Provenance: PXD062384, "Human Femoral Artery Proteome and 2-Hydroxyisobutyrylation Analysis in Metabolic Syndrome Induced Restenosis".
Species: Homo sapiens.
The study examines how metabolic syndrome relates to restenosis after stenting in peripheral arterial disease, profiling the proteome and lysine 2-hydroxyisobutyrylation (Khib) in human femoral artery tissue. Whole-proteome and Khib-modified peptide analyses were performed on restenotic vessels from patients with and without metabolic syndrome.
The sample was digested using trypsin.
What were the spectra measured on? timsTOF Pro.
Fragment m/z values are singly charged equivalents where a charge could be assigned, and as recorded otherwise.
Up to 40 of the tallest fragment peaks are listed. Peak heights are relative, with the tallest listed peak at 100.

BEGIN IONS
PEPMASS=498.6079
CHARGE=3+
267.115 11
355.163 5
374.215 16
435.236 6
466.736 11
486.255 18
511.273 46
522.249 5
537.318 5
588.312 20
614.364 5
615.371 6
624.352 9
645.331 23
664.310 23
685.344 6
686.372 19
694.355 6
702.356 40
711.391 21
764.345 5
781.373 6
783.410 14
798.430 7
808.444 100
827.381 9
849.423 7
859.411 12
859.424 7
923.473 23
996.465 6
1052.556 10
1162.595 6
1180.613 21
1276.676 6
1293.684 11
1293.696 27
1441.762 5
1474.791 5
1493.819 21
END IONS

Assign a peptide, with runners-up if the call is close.
SILEKDPSIHQAR
Certainty: 99%
Runners-up: nothing close

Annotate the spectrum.
y3 at 374.22; internal PSIH at 435.24; internal LEKD at 486.26; y4 at 511.27; y5 at 624.35; b6 at 686.37; y6-NH3 at 694.36; y6 at 711.39; y7 at 808.44; y8 at 923.47; y10-H2O at 1162.60; y10 at 1180.61; y11-NH3 at 1276.68; y11 at 1293.70